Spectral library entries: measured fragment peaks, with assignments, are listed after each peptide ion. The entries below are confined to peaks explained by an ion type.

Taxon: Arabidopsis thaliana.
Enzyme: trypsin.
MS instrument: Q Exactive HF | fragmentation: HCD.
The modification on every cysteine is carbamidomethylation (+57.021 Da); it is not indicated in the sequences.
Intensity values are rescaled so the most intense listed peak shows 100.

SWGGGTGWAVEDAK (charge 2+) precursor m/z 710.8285
[129.102, 41.9] [y1-H2O] [130.087, 11.7] [y1-NH3] [147.113, 16.9] [y1] [201.123, 9.4] [y2-NH3] [216.097, 8.3] [internal GGT] [218.150, 11.7] [y2] [246.124, 100.0] [a2] [274.117, 60.4] [b2]
[331.139, 13.8] [b3] [333.178, 14.5] [y3] [462.219, 15.0] [y4] [561.292, 13.9] [y5] [632.324, 13.8] [y6] [875.422, 15.2] [y8] [1147.542, 71.4] [y12]
Probability: 99%